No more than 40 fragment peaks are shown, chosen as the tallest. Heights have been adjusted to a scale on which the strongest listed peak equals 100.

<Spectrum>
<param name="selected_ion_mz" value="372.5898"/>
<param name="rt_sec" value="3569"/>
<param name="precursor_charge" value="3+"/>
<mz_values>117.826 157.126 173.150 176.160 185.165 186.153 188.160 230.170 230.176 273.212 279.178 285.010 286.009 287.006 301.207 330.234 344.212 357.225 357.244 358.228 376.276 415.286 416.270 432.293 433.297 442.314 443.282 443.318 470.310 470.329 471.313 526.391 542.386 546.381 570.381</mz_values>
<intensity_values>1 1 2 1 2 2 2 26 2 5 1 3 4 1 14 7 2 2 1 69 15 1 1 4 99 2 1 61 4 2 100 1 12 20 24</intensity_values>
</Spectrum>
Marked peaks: whole tag (230.170), a1 (273.212), b1 (301.207), a2 (330.234), b2 (358.228), y1 (376.276), y2-H2O (415.286), y2-NH3 (416.270), y2 (433.297), a3 (443.318), b3 (471.313), a4 (542.386), y3 (546.381), b4 (570.381)
Likeliest peptide: [TMT6plex]-AGLVIGK[TMT6plex], 0.99
Modifications: a TMT 6/10/11-plex tag on the N-terminus and a TMT 6/10/11-plex tag on K7 | Elemental formula: C46[13C]8H96N10[15N]2O12 | Calculated mass: 1114.7480 Da | Explained intensity: 92%

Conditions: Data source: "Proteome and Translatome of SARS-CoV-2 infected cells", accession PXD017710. Organism of origin: Homo sapiens. Sample details: run type: fraction series; material: cells; fraction: 7. Digestion enzyme: trypsin. Spectra were recorded on Q Exactive HF using HCD fragmentation.